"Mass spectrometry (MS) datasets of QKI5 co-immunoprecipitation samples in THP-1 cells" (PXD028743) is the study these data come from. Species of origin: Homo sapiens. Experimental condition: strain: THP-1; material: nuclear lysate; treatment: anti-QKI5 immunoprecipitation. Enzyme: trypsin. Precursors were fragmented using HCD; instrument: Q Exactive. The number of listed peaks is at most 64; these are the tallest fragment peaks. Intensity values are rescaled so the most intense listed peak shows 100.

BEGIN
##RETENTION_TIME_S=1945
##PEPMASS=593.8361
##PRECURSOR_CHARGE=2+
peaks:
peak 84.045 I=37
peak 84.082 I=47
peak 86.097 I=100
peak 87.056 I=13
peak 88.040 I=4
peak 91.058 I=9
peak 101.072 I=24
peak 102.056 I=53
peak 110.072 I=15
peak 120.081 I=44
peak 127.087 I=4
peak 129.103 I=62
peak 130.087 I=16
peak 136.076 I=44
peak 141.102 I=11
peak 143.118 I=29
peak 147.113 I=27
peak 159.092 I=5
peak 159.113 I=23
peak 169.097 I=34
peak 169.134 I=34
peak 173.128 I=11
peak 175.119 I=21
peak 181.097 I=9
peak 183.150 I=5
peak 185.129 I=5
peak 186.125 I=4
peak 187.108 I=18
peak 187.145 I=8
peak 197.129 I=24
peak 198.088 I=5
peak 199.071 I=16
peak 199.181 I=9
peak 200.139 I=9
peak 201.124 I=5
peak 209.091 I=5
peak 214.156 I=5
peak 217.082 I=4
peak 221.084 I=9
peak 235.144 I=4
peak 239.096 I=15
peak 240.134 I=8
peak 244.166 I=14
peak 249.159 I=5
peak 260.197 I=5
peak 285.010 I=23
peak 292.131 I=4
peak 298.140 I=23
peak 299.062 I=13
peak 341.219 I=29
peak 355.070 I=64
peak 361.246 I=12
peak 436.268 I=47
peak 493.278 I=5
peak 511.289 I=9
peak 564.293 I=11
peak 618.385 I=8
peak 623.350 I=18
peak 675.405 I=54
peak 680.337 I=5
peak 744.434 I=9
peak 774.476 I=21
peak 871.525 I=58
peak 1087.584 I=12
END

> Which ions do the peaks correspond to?
y1 147.113 | y2 260.197 | y3 361.246 | y6 618.385 | y7 675.405 | y8 774.476 | y9 871.525 | y9^2 436.268 | b2 187.108 | y1-H2O 129.103 | y1-NH3 130.087 | b2-H2O 169.097 | b3-H2O 298.140 | a2 159.113 | PVGGTV internal 511.289 | Imm-E-H2O 84.045 | Imm-K-NH3 84.082 | Imm-L/I 86.097 | Imm-E 102.056

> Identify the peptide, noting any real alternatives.
- VSEPVGGTVTIK | 99%

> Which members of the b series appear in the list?
b2.

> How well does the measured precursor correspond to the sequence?
Theoretical m/z 593.8375; mass error -2.4 ppm.

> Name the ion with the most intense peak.
m/z 86.097 is Imm-L/I: the immonium ion of leucine or isoleucine.

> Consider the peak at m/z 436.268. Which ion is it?
m/z 436.268 is assigned as y9^2, that is, the last 9 residues (PVGGTVTIK), charge 2+.